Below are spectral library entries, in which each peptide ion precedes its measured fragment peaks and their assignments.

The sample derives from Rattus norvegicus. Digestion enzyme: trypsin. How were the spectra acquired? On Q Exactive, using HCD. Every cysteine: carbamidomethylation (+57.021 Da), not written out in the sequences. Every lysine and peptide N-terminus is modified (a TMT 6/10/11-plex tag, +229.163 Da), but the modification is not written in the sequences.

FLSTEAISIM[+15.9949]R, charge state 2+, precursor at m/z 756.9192
108.792/2
110.072/13
112.087/2 Imm-R-NH3
117.838/2
120.081/2 Imm-F
136.075/3
149.985/2
158.092/6 y1-NH3+
173.149/7
175.119/22 y1+
182.962/2
186.153/2
188.159/2
230.170/37 tag ion
235.082/2
241.129/6
248.181/2
276.167/9
311.159/2
349.243/9 a1+
376.276/3
377.238/15 b1+
395.221/2
399.356/2
399.385/3
399.412/2
399.501/2
399.620/12
399.651/6
399.678/3
399.706/3
399.729/4
399.749/2
399.769/4
399.860/3
399.903/3
433.300/2
490.323/10 b2+
537.392/2
607.462/2
642.390/8 y6-CH4SO+
710.902/2
715.915/6
722.100/2
724.919/100 precursor-CH4SO++
748.469/3
749.404/2
807.443/11 b5+
878.480/19 b6+
941.501/2
959.510/7 y9-CH4SO+
987.644/2
991.563/4 b7+
1072.592/10 y10-CH4SO+
1078.593/6 b8+
1114.741/2
1163.684/2
1219.659/7
1237.638/2
1241.675/2
1254.951/2
1292.697/7
1293.716/16
1294.713/19
Reliability: confident

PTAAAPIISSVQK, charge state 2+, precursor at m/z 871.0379
103.466/5
110.071/7
120.081/6
135.127/4
148.832/4
157.302/4
173.150/5
175.119/7
177.064/4
183.149/4
195.128/4
223.156/4
229.167/5
230.150/4
230.170/83 tag ion
230.361/4
237.352/5
238.234/16
241.076/4
301.243/6
370.223/5
376.275/37 y1+
399.635/8
399.688/32
399.720/30
399.741/7
399.762/8
399.968/4
408.588/5
428.269/10 b2+
471.193/4
471.311/4 a3+
475.338/4
499.306/17 b3+
504.333/7 y2+
529.222/5
570.345/30 b4+
575.883/100
584.338/5
603.400/6 y3+
613.385/6 a5+
641.381/46 b5+
686.402/8
771.447/6
777.463/9 y5+
851.513/9 b7+
862.021/5 precursor-H2O++
964.601/5 b8+
1100.688/39 y8+
1197.502/5
1431.348/5
1585.919/19
1730.865/6
1743.599/6
Reliability: confident

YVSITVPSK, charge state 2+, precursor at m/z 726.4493
102.738/7
106.347/6
109.550/6
110.072/37
115.087/13
117.114/5
120.081/25
134.650/5
136.076/12 Imm-Y
155.081/8
173.150/7
175.119/25
176.704/6
186.153/8
220.729/5
229.168/6
230.170/100 tag ion
236.297/5
248.180/7
268.395/6
303.542/6
343.255/7
357.139/6
358.228/6
365.240/11 a1+
376.276/55 y1+
393.235/45 b1+
464.308/6 a2+
492.301/7 b2+
560.360/74 y3+
579.333/13 b3+
659.425/10 y4+
662.403/8
692.414/10 b4+
760.473/7 y5+
775.454/9 b5-H2O+
793.465/33 b5+
794.364/8
874.521/25 b6-H2O+
892.532/11 b6+
960.585/7 y7+
990.472/6
1166.508/7
1197.934/7
1264.756/12
Reliability: confident